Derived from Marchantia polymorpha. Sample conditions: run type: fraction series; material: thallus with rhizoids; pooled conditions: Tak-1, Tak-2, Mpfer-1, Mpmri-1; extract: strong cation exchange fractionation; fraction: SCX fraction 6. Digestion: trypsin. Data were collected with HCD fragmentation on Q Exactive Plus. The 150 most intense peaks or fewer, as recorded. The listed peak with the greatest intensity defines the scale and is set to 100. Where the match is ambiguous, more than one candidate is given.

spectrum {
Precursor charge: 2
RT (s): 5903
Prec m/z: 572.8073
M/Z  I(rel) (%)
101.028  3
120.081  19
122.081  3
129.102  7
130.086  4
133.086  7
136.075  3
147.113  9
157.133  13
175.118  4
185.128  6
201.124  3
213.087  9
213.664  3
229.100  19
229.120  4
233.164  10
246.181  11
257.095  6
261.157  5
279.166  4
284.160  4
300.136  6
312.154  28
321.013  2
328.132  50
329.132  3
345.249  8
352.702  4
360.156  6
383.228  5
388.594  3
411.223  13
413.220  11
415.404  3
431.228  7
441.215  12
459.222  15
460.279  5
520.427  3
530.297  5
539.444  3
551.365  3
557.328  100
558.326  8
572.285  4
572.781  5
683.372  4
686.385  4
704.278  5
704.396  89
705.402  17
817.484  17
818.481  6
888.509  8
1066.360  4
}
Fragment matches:
- y1 +K, 147.113
- y2 +V, 246.181
- y3 +V, 345.249
- y4 +D, 460.279
- y5 +P, 557.328
- y5 2+, 279.166
- y6 +F, 704.396
- y6 2+, 352.702
- y7 +L, 817.484
- y8 +A, 888.509
- b2 +C[+39.9949]L, 257.095
- b3 +A, 328.132
- b4 +L, 441.215
- y1-H2O, 129.102
- y1-NH3, 130.086
- y6-H2O, 686.385
- a2, 229.100
- a3, 300.136
- a4, 413.220
- int. LA-CO, 157.133
- int. LA, 185.128
- int. PD, 213.087
- int. LF-CO, 233.164
- int. LF, 261.157
- int. PDV, 312.154
- int. FPD, 360.156
- int. PDVV, 411.223
- int. FPDV, 459.222
- F immonium, 120.081
- b3 M+1, 329.132
- y6 M+1, 705.402
- y7 M+1, 818.481
Sequences that fit:
* C[+39.9949]LALFPDVVK	0.75